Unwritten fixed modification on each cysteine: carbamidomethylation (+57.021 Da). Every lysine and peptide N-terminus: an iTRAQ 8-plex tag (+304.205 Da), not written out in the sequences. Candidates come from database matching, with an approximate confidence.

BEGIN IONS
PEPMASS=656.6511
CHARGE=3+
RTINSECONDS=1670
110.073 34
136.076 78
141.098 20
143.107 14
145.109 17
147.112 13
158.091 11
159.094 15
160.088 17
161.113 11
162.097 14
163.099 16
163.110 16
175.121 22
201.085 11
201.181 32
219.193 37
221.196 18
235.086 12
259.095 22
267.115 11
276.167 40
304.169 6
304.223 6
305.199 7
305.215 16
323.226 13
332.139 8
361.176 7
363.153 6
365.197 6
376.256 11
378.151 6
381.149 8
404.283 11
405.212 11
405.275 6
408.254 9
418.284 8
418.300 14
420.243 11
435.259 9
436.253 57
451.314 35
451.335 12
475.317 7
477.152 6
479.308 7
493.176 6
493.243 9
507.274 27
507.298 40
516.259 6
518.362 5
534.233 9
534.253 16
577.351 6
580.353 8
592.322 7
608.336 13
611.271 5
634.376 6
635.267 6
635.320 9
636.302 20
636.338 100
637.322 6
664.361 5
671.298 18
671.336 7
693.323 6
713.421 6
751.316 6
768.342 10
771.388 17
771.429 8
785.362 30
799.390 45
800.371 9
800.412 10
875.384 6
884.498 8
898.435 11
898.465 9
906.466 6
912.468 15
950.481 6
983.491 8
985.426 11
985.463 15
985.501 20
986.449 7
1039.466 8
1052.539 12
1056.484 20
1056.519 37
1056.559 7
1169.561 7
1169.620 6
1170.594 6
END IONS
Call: MAEYIASLNHEETR (confidence 0.60) / MAEYLASLNHEETR (confidence 0.35)
The sequence fits with Ile and with Leu.
Neutral mass: 1966.931 Da
Ion assignments (top candidate): 175.12 [y1] | 276.17 [y2] | 405.21 [y3] | 534.25 [y4] | 671.30 [y5] | 785.36 [y6] | 898.44 [y7] | 985.46 [y8] | 493.24 [y8^2+] | 1056.52 [y9] | 436.25 [b1] | 507.30 [b2] | 636.34 [b3] | 799.39 [b4] | 912.47 [b5] | 158.09 [y1-17] | 768.34 [y6-17] | 1039.47 [y9-17] | 1052.54 [b7-18] | 408.25 [a1] | 608.34 [a3] | 259.10 [int EE] | 110.07 [immonium H] | 136.08 [immonium Y] | 305.22 [tag ion]

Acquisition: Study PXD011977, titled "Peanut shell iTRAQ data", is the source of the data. The sample was taken from Arachis hypogaea. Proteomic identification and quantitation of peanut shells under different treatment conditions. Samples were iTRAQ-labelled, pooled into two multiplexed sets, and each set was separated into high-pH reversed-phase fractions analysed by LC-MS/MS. Recorded for this sample: run type: fraction series; material: shell; extract: high-pH reversed-phase peptide fraction; itraq channels: mixed treatment conditions. Cleaved with trypsin. The instrument was TripleTOF 5600.